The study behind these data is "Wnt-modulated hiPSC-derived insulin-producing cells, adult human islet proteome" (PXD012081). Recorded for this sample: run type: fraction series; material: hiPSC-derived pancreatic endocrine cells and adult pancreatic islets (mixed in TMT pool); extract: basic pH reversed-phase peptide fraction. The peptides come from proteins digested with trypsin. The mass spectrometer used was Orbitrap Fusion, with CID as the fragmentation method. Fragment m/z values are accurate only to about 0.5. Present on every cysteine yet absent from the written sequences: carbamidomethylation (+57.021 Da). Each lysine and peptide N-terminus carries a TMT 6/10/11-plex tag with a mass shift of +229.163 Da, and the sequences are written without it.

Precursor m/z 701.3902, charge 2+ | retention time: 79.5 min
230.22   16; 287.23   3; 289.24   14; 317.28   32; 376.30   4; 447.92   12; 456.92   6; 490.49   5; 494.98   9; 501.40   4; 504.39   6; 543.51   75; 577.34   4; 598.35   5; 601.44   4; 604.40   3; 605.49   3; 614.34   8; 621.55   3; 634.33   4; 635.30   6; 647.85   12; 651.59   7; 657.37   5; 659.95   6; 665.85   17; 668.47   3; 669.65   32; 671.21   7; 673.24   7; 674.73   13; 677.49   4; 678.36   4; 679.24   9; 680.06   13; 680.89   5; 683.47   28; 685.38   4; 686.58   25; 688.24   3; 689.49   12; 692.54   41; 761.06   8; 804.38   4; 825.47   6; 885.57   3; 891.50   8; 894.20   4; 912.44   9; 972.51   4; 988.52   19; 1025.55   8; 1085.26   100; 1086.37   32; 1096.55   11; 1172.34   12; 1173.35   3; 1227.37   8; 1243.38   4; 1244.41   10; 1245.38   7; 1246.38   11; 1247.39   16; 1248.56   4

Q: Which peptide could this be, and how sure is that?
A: SPPSVQSLAMR
Probability correct: 0.99
Close rivals: none in contention

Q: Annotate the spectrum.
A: 577.34 y5, 804.38 y7, 891.50 y8, 988.52 y9, 494.98 y9++, 543.51 y10++, 317.28 b1, 598.35 b4, 825.47 b6, 912.44 b7, 1025.55 b8, 1096.55 b9, 688.24 y6-NH3, 289.24 a1 or y5++, 692.54 parent-H2O++